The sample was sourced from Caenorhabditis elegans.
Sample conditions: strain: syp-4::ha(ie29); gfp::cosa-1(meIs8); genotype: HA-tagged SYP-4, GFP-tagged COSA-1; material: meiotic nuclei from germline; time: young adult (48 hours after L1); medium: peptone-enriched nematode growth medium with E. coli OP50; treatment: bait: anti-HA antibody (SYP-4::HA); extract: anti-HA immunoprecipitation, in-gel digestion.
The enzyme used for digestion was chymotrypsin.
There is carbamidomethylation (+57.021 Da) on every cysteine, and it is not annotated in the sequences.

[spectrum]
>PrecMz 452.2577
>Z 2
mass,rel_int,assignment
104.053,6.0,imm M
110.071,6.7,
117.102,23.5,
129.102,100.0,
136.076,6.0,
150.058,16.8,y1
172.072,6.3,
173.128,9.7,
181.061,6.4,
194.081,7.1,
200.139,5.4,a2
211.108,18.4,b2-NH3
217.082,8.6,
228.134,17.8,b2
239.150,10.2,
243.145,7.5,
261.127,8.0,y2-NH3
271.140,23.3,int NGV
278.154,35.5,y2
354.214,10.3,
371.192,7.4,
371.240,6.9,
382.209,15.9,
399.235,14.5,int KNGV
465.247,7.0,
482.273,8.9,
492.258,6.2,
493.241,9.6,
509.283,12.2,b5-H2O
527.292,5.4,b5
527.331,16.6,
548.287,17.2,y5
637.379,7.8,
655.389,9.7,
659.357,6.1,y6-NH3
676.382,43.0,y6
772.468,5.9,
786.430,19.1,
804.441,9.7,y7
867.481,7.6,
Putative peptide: VQKNGVKM - 99%
PTMs: none
Monoisotopic mass: 902.5008 Da
Explained intensity: 42%
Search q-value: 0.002
From protein: Vitellogenin-6 (vit-6, P18948)
Position in protein: 503-510
Taxon: Caenorhabditis elegans
Neutral mass: 902.501 Da
Order taken from the database: N4-G5